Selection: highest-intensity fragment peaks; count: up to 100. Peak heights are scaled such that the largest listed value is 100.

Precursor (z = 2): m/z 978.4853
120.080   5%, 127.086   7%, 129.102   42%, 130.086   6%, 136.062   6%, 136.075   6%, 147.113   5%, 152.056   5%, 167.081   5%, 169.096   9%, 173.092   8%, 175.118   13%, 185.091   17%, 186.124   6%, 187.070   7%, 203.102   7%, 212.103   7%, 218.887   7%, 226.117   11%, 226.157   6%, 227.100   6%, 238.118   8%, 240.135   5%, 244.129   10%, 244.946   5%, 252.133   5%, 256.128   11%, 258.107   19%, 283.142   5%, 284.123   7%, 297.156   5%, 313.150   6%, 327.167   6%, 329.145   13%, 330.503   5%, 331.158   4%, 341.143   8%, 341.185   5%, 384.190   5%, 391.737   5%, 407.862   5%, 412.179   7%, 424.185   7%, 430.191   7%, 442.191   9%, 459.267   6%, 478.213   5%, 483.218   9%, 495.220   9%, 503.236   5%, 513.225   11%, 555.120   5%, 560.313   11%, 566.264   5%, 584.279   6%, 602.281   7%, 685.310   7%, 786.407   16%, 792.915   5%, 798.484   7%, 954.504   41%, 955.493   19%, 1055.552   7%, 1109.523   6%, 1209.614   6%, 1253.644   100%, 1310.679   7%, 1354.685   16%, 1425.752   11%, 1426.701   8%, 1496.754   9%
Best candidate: TTAGEAATPTTPAPETGLNR (prob. 99%)
Elemental formula: C81H134N24O32
Theoretical neutral mass: 1954.9596 Da
Precursor mass error: -1.8 ppm
Share of listed intensity explained: 55%
Cleavages seen: 12 of 19
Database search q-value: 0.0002
Measured neutral mass: 1954.956 Da
Order not fixed by the main ion series: A3-G4, P9-T10, P12-A13, P14-E15, G17-N19
Peak identities: 169.096 is int PA, 173.092 is int TA, 175.118 is y1, 185.091 is b2-H2O, 187.070 is int GE, 203.102 is b2, 226.117 is int AAT-H2O, 227.100 is int PE, 244.129 is int AAT, 256.128 is b3-H2O, 258.107 is int AGE, 313.150 is b4-H2O, 329.145 is int AGEA, 331.158 is b4, 442.191 is b5-H2O, 459.267 is y4, 513.225 is b6-H2O, 560.313 is y5, 602.281 is b7, 685.310 is b8-H2O, 786.407 is y7, 954.504 is y9, 1055.552 is y10, 1253.644 is y12, 1354.685 is y13, 1425.752 is y14, 1496.754 is y15

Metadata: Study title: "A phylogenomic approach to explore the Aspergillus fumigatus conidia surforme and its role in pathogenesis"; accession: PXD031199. The sample: material: conidial surface peptides (trypsin shaving); medium: potato dextrose agar. Peptides were generated by digestion with trypsin. The instrument was Q Exactive HF.